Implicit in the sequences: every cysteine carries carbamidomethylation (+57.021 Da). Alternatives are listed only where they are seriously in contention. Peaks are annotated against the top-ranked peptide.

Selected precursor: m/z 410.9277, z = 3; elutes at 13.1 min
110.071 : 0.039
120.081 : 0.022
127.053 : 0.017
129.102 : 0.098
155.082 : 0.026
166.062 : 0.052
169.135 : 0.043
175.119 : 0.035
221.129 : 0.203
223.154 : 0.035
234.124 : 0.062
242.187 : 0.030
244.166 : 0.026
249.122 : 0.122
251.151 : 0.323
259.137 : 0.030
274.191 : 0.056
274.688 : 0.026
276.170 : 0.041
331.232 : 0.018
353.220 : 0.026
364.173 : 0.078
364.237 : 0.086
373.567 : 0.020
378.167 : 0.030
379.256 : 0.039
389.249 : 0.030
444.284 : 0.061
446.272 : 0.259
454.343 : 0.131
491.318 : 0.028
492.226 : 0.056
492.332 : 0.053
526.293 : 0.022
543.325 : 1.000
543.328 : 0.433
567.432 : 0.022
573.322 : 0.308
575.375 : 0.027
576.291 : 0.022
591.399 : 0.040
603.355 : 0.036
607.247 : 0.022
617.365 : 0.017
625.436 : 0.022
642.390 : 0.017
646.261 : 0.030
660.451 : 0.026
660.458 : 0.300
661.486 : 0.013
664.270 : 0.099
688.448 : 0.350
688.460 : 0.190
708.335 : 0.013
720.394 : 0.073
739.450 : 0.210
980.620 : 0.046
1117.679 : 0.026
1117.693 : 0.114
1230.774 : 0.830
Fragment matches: 110.071 is H immonium, 175.119 is y1+, 223.154 is a2+, 251.151 is b2+, 259.137 is y2-NH3+, 276.170 is y2+, 364.237 is b3+, 389.249 is y3+, 446.272 is y4+, 492.332 is b4+, 526.293 is y5-NH3+, 543.325 is y5+, 642.390 is y6+, 660.458 is a6+, 688.448 is b6+, 739.450 is y7+, 980.620 is y9+, 1117.679 is y10+, 1230.774 is precursor+
Peptide matches:
- LHLKPVPGITR [0.99]
Formula: C57H99N17O13
Calculated monoisotopic mass: 1229.7608 Da
Backbone bonds with an ion: 10 of 10
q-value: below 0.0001
Observed mass: 1229.761 Da
Order not shown by the fragments: none

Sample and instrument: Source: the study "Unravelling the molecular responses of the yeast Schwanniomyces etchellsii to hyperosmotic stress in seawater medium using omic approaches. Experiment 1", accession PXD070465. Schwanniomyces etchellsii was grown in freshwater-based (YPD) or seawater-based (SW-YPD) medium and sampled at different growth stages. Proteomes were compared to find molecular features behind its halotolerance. enzyme=trypsin. Run on TripleTOF 6600+.